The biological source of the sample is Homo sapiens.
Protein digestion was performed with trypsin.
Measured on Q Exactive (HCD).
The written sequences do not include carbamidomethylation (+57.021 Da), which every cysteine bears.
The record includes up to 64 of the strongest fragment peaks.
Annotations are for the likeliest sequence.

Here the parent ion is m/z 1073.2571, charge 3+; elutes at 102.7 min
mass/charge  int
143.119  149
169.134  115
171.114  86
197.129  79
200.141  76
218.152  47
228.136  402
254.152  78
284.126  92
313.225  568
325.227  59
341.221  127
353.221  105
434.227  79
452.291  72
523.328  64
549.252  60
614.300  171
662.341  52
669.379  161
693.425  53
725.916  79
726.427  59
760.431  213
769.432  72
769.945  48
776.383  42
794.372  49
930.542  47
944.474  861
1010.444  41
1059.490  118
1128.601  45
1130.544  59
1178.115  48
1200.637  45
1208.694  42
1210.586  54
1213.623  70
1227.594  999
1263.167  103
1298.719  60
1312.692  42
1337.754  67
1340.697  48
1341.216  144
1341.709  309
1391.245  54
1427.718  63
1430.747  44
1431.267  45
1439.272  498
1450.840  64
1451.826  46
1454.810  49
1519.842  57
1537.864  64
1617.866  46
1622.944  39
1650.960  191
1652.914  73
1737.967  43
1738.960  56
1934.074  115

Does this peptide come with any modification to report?
Nope.

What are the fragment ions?
y12+	1227.59
y9+	944.47
a4+	313.23
y28++	1439.27
b3+	228.14
y26++ isotope	1341.71
y12++	614.30
a2+	143.12
y26++	1341.22
b4+	341.22
PV-CO internal	169.13
PVGV internal	353.22
y24++	1263.17
PAD internal	284.13
b2+	171.11
y4+	434.23
PV internal	197.13
PVG internal	254.15
a3+	200.14
PVGVV internal	452.29
y23++	1213.62
PVGVVA internal	523.33
y14+	1427.72
y5+	549.25
y11+	1130.54
y6+	662.34
y22++	1178.12
b19-H2O++	930.54
y2+	218.15
y25++	1312.69
y7+	776.38

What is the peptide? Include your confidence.
- LGGIPVGVVAVETRTVELSIPADPANLDSEAK - 0.99

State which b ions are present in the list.
b2, b3 and b4.

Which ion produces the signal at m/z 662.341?
That peak, m/z 662.341, is y6+: the last 6 residues (LDSEAK), charge 1+.

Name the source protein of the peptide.
Acetyl-CoA carboxylase 1 (ACACA, Q13085), residues 1978 to 2009.